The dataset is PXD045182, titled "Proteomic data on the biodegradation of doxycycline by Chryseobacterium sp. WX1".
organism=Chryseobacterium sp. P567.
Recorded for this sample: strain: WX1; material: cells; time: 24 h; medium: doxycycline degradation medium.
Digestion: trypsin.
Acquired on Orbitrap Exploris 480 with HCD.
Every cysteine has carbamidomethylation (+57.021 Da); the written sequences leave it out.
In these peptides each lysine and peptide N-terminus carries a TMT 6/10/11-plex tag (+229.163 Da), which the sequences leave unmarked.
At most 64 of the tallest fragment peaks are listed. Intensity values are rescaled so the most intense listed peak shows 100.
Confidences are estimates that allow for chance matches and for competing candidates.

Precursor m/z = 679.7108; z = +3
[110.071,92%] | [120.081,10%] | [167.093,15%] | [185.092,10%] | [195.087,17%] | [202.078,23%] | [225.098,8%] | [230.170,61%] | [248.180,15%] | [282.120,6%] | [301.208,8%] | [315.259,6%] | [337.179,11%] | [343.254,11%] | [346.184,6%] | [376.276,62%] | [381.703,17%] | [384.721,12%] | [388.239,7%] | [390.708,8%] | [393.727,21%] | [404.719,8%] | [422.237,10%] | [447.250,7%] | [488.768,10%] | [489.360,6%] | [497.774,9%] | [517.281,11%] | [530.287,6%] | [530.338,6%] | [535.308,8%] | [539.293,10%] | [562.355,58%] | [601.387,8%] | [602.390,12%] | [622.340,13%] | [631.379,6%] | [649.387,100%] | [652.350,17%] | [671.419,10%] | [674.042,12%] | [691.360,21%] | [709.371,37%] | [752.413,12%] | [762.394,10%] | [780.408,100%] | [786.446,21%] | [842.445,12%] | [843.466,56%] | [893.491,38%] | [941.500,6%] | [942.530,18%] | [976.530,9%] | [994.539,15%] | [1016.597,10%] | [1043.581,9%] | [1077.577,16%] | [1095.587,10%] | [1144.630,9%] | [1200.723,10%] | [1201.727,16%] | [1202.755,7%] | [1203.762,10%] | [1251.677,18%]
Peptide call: ASFSSAITTVGHSWK
Match confidence: confident
Modifications: only the fixed ones
Monoisotopic mass: 2036.1097 Da
Error: +0.4 ppm
Bonds covered: 14 of 14
Neutral mass: 2036.111 Da
Stretches of unproven order: none
Fragment matches: 110.071 imm(H) | 120.081 imm(F) | 167.093 internal GH-CO | 195.087 internal GH | 225.098 internal HS | 230.170 tag ion | 282.120 internal GHS | 301.208 b1 | 376.276 y1 | 384.721 y4-H2O²⁺ | 388.239 b2 | 393.727 y4²⁺ | 422.237 y5²⁺ | 535.308 b3 | 562.355 y2 | 622.340 b4 | 631.379 y3-H2O | 649.387 y3 | 691.360 b5-H2O | 709.371 b5 | 752.413 a6 | 762.394 b6-H2O | 780.408 b6 | 786.446 y4 | 843.466 y5 | 893.491 b7 | 942.530 y6 | 976.530 b8-H2O | 994.539 b8 | 1043.581 y7 | 1077.577 b9-H2O | 1095.587 b9 | 1144.630 y8 | 1251.677 b11